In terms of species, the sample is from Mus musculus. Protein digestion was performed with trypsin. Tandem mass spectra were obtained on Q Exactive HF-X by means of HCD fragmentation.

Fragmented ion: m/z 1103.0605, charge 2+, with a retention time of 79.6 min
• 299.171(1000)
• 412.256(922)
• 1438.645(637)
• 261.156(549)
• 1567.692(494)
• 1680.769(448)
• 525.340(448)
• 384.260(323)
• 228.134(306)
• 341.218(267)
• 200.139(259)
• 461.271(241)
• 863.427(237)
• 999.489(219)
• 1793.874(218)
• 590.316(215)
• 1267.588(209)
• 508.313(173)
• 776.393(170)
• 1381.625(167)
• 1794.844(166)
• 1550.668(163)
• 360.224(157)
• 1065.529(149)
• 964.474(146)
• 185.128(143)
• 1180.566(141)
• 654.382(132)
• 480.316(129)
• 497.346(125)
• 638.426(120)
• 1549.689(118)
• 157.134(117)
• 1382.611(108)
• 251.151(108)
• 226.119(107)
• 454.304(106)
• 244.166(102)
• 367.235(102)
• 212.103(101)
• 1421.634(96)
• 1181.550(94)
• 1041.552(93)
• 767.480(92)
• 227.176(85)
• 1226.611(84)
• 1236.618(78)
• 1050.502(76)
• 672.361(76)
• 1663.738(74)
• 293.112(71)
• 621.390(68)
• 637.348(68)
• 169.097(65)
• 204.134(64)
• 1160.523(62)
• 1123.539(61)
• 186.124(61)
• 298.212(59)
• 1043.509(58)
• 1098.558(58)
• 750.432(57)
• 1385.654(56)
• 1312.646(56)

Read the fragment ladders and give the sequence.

Precursor at m/z 1103.0605 and 2+, hence neutral mass 2204.106 Da.

y series | from C-terminus | start H2O + H+ (19.018):
y2 204.134: +185.116 = tentatively G + K, order unknown
y3 261.156: +57.022 = G
y4 360.224: +99.068 = V
y5 461.271: +101.047 = T
y6 590.316: +129.045 = E
y7 776.393: +186.077 = W
y8 863.427: +87.034 = S
y9 964.474: +101.047 = T
y10 1065.529: +101.055 = T
y12 1267.588: +202.059 = tentatively A + M, or C + V, or D + S, order unknown
y13 1381.625: +114.037 = N
y14 1438.645: +57.020 = G
y15 1567.692: +129.047 = E
y16 1680.769: +113.077 = L/I
Last y -> MH+ (whole peptide): 524.34 = a stretch of undetermined residues

Start at 1.007 (a proton) and follow the b series from the N-terminus:
b2 185.128: +184.121 = tentatively A + L/I, order unknown
b3 299.171: +114.043 = N
b4 412.256: +113.085 = L/I
b5 525.340: +113.084 = L/I
b6 638.426: +113.086 = L/I

Together the steps give [184.121]NLLLEGN[202.059]TTSWETVG[185.116], with each open stretch written as its mass. Leu and Ile weigh the same, so both are written L.

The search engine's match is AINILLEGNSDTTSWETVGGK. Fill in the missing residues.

AI weighs 184.121, for the gap of 184.121.
SD weighs 202.059, for the gap of 202.059.
GK weighs 185.116, for the gap of 185.116.
Calculated mass 2204.096 Da; observed 2204.106 Da.

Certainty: 99%
Annotated peaks: 157.134 [a2]; 185.128 [b2]; 186.124 [y2-H2O]; 200.139 [internal IN-CO]; 204.134 [y2]; 227.176 [internal IL]; 228.134 [internal IN]; 261.156 [y3]; 299.171 [b3]; 341.218 [internal INI]; 360.224 [y4]; 384.260 [a4]; 412.256 [b4]; 454.304 [internal INIL]; 461.271 [y5]; 497.346 [a5]; 508.313 [b5-NH3]; 525.340 [b5]; 590.316 [y6]; 621.390 [b6-NH3]; 638.426 [b6]; 750.432 [b7-NH3]; 776.393 [y7]; 863.427 [y8]; 964.474 [y9]; 1065.529 [y10]; 1267.588 [y12]; 1381.625 [y13]; 1421.634 [y14-NH3]; 1438.645 [y14]; 1549.689 [y15-H2O]; 1550.668 [y15-NH3]; 1567.692 [y15]; 1663.738 [y16-NH3]; 1680.769 [y16]; 1793.874 [y17]